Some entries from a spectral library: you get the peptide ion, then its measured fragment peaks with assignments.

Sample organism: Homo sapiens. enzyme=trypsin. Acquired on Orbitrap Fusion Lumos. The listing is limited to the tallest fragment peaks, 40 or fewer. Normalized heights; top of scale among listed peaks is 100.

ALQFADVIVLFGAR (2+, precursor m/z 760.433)
'1207.684' '100.0' y11
'235.144' '87.9'
'989.576' '87.1' y9
'1060.606' '71.5' y10
'157.133' '49.8' a2
'775.482' '48.9' y7
'263.139' '47.7'
'1210.652' '43.4'
'874.547' '42.9' y8
'313.183' '40.6' b3
'659.375' '40.5' y12-18(2+)
'136.075' '38.1'
'1259.827' '29.8'
'662.397' '29.4' y6
'217.136' '24.5'
'451.241' '24.2'
'620.089' '23.7'
'582.567' '22.7'
'776.474' '22.5'
'301.339' '21.7'
'227.126' '21.1'
'159.092' '21.1'
'185.129' '19.2' b2
'169.294' '19.0'
'129.102' '17.5'
Confidence: 99%

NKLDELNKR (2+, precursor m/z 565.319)
'887.492' '100.0' y7
'774.410' '75.3' y6
'129.102' '47.0'
'556.808' '34.3' prec-17(2+)
'209.091' '27.5'
'226.118' '27.4' b2-17
'659.383' '25.5' y5
'175.119' '23.9' y1
'243.144' '21.3' b2
'556.311' '18.5' prec-18(2+)
'508.298' '17.9' y8(2+)
'356.229' '17.7' b3
'513.290' '17.0'
'820.370' '11.7'
'555.819' '11.4'
'338.219' '10.1' b3-18
'530.341' '9.8' y4
'184.107' '9.6'
'228.134' '9.3' internal LN
'773.411' '8.2'
'198.123' '7.8'
'283.145' '7.2'
'901.493' '7.2'
'884.458' '6.9'
'548.299' '6.4'
'136.075' '6.4'
'225.134' '6.4' b2-18
'321.192' '5.7' y5-18(2+)
'539.288' '5.3'
'417.255' '5.3' y3
'339.204' '5.2' b3-17
'120.080' '5.1'
'331.219' '4.9'
'147.112' '4.7'
'215.139' '4.7'
'311.135' '4.6'
'548.794' '4.5'
'772.412' '4.5'
'786.402' '4.4'
'547.801' '4.4'
Confidence: 99%